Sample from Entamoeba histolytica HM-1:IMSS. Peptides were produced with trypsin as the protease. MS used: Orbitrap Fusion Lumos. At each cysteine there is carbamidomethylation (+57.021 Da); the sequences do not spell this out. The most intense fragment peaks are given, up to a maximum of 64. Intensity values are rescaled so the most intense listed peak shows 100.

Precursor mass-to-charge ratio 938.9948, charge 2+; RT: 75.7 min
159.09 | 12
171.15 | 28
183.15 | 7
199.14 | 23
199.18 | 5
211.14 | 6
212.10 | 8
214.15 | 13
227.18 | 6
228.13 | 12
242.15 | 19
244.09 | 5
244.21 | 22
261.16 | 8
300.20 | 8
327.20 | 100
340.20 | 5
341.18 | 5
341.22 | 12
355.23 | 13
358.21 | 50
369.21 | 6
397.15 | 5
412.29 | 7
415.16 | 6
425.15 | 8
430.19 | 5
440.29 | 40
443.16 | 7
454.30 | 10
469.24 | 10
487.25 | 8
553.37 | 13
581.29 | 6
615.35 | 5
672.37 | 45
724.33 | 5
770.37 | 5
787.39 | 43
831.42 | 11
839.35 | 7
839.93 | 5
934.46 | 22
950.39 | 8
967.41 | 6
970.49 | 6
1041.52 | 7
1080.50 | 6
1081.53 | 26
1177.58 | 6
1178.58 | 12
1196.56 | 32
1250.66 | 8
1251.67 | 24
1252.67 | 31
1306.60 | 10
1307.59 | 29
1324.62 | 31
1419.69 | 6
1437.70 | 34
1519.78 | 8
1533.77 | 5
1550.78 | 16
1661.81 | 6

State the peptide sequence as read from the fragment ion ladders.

Precursor: m/z 938.9948; charge: 2+; neutral mass: 1875.975 Da.

For the y series, read from the C-terminus and start from water plus a proton (19.018):
y2 261.16: +242.14 = possibly E + L/I, or K + N (order not shown)
y3 358.21: +97.05 = P
y4 487.25: +129.04 = E
y5 615.35: +128.10 = K
y6 672.37: +57.02 = G
y7 787.39: +115.02 = maybe D
y8 934.46: +147.07 = F
y9 1081.53: +147.07 = F
y10 1196.56: +115.03 = D
y11 1324.62: +128.06 = Q
y12 1437.70: +113.08 = L/I
y13 1550.78: +113.08 = L/I
Mass difference, last y ion to MH+: 326.20 = an unread stretch

The b series is read from the N-terminus and starts from a proton (1.007):
b2 199.14: +198.13 = maybe V + V
b3 327.20: +128.06 = Q
b4 440.29: +113.09 = L/I
b5 553.37: +113.08 = L/I
b? 1519.78: +966.41 = an unread stretch
The whole peptide (MH+ - H2O) lies 339.19 above the last b ion, matching an unread stretch

Putting the steps together: [198.13]QLLQDFF[115.02]GKEP[242.14]. This is not a full sequence. I and L are not distinguished.

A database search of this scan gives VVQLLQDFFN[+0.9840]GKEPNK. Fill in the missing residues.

VV accounts for the 198.13 gap (calc. 198.137).
N[+0.9840] accounts for the 115.02 gap (calc. 115.027).
NK accounts for the 242.14 gap (calc. 242.138).
Its calculated mass is 1875.973 Da, and the precursor gives 1875.975.

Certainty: secure
Fragment ions:
a2 171.15
b2 199.14
int LL-CO 199.18
int PN 212.10
int QL-CO 214.15
int LL 227.18
int VQ 228.13
int QL 242.15
int QD 244.09
y2 261.16
b3 327.20
y3-H2O 340.20
y3-NH3 341.18
int VQL 341.22
int QLL 355.23
y3 358.21
a4 412.29
int N[+0.9840]GKE 430.19
b4 440.29
int VQLL 454.30
y4-H2O 469.24
y4 487.25
b5 553.37
y5 615.35
y6 672.37
y7-NH3 770.37
y7 787.39
y14-NH3^2+ 831.42
y14^2+ 839.93
y8 934.46
y9 1081.53
y10 1196.56
y11-H2O 1306.60
y11-NH3 1307.59
y11 1324.62
y12-H2O 1419.69
y12 1437.70
b13 1519.78
y13-NH3 1533.77
y13 1550.78
y14-NH3 1661.81